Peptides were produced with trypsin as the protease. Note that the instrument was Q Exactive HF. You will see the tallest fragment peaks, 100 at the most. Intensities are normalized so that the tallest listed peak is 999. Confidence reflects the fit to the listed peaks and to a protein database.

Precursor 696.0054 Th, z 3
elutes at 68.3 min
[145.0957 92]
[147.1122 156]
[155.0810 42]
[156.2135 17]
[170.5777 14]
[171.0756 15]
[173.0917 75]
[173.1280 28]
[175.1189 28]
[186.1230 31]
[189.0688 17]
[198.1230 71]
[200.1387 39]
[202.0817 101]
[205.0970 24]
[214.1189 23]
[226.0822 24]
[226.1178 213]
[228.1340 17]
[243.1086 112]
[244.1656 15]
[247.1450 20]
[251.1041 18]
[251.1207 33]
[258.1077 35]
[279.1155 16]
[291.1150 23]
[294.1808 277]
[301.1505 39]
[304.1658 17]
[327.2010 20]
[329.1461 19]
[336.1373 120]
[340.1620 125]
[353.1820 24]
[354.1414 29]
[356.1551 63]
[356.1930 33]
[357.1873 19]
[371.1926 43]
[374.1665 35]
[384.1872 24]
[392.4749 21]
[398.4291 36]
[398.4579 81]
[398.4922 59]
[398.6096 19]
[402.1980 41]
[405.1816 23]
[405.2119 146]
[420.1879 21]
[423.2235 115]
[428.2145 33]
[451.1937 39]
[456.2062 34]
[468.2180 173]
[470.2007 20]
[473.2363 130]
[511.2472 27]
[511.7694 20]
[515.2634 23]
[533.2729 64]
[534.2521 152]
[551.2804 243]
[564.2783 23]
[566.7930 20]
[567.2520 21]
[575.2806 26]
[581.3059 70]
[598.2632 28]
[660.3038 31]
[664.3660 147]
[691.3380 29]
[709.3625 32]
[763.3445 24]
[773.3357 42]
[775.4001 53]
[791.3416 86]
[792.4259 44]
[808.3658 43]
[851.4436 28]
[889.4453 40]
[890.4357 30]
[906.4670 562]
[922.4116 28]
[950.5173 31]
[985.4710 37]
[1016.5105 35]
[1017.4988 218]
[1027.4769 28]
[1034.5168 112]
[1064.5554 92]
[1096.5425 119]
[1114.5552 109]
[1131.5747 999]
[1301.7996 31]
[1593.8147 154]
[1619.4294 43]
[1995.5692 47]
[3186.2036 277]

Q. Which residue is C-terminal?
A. K (lysine).

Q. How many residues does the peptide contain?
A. 18 residues in total.

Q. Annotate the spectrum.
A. y_1 = 147.11; y_2 = 294.18; y_3 = 423.22; y_4 = 551.28; y_5 = 664.37; y_6 = 792.43; y_7 = 906.47; y_8 = 1034.52; y_9 = 1131.57; b_2 = 173.09; b_4 = 374.17; b_5 = 473.24; b_8 = 808.37; y_3-H2O = 405.21; y_4-H2O = 533.27; y_4-NH3 = 534.25; y_6-NH3 = 775.40; y_7-NH3 = 889.45; y_8-H2O = 1016.51; y_8-NH3 = 1017.50; y_9-NH3 = 1114.56; b_2-H2O = 155.08; b_4-H2O = 356.16; b_5-NH3 = 456.21; b_7-NH3 = 660.30; b_8-NH3 = 791.34; a_2 = 145.10; int. NV-CO = 186.12; int. GM = 189.07; int. PQ-CO = 198.12; int. SN = 202.08; int. FG = 205.10; int. NV = 214.12; int. PQ = 226.12; int. QN = 243.11; int. VF = 247.15; int. MF-CO = 251.12; int. QE = 258.11; int. MF = 279.12; int. SNV = 301.15; int. VFG = 304.17; int. FGM = 336.14; int. PQN = 340.16; int. IQE-H2O = 353.18; int. NQI = 356.19; int. IQE = 371.19; int. TSNV = 402.20; int. PQNQ = 468.22; int. PQNQI = 581.31; int. PQNQIQ = 709.36

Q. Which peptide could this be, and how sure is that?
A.
1) ATSNVFGMFPQNQIQEFK (99%)

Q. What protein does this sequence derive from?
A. Myosin regulatory light chain, putative (G4LUD9), residues 49 to 66.

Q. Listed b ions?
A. b2, b4, b5 and b8.